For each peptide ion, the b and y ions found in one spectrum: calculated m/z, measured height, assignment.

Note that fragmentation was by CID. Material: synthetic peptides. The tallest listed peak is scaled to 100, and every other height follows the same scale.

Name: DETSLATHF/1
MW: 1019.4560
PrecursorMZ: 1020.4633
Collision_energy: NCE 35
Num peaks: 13
303.145 18 y2
346.124 3 b3
404.193 34 y3
433.157 1 b4
475.230 23 y4
546.241 3 b5
588.314 11 y5
617.278 8 b6
675.346 15 y6
718.325 14 b7
776.394 39 y7
855.384 100 b8
905.436 41 y8

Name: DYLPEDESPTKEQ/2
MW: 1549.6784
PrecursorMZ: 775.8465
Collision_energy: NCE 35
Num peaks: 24
276.119 2 y2
279.098 20 b2
392.182 18 b3
404.214 3 y3
505.262 1 y4
580.259 100 y10++
602.314 22 y5
618.277 2 b5
636.801 49 y11++
638.291 2 b11++
689.346 12 y6
702.812 12 b12++
718.333 2 y12++
733.304 3 b6
818.389 5 y7
862.346 7 b7
933.416 6 y8
949.379 16 b8
1062.459 2 y9
1147.479 4 b10
1159.511 78 y10
1272.595 3 y11
1275.574 17 b11
1404.617 15 b12

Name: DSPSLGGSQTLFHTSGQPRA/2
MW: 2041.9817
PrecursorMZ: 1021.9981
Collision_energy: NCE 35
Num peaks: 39
343.209 10 y3
471.267 4 y4
500.235 1 b5
528.289 11 y5
557.257 1 b6
614.278 2 b7
615.321 20 y6
671.847 2 y12++
701.310 3 b8
715.363 3 y13++
716.369 35 y7
743.873 8 y14++
772.384 16 y15++
786.868 2 b16++
829.369 17 b9
850.897 2 b17++
853.427 59 y8
872.442 8 y17++
899.424 1 b18++
920.969 81 y18++
930.416 7 b10
964.485 100 y19++
977.474 34 b19++
1000.496 61 y9
1043.500 6 b11
1113.580 18 y10
1190.569 10 b12
1214.628 21 y11
1327.628 21 b13
1342.686 9 y12
1428.675 11 b14
1429.718 10 y13
1486.740 7 y14
1515.707 5 b15
1543.761 21 y15
1572.729 1 b16
1656.845 1 y16
1700.787 13 b17
1743.877 2 y17

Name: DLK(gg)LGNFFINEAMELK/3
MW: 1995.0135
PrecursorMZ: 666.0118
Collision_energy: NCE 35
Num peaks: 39
229.118 9 b2
236.132 2 b3++
260.197 8 y2
260.644 7 y4++
292.674 6 b4++
296.162 2 y5++
321.184 1 b5++
360.683 4 y6++
389.239 19 y3
417.705 8 y7++
451.740 8 b7++
471.256 43 b3
474.247 15 y8++
520.280 26 y4
525.274 20 b8++
547.781 18 y9++
581.816 43 b9++
584.340 47 b4
591.317 43 y5
621.315 33 y10++
638.838 50 b10++
641.362 30 b5
678.337 4 y11++
703.359 17 b11++
706.848 20 y12++
720.360 21 y6
738.878 20 b12++
755.405 28 b6
763.390 49 y13++
804.398 14 b13++
834.403 69 y7
868.919 19 b14++
884.459 100 y14++
902.473 11 b7
925.461 19 b15++
947.487 38 y8
1049.542 14 b8
1094.555 7 y9
1162.625 8 b9

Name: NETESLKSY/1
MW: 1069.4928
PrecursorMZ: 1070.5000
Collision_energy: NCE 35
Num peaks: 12
345.140 2 b3
397.208 18 y3
474.183 11 b4
510.292 13 y4
561.215 9 b5
597.324 13 y5
674.299 29 b6
726.367 5 y6
802.394 9 b7
827.415 23 y7
889.426 100 b8
956.457 5 y8

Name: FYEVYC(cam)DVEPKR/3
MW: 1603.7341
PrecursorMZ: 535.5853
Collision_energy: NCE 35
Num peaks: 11
311.139 22 b2
314.692 3 y5++
400.267 7 y3
440.182 11 b3
452.221 8 y7++
529.309 3 y4
583.287 42 y9++
628.378 2 y5
647.808 100 y10++
729.340 18 y11++
743.405 7 y6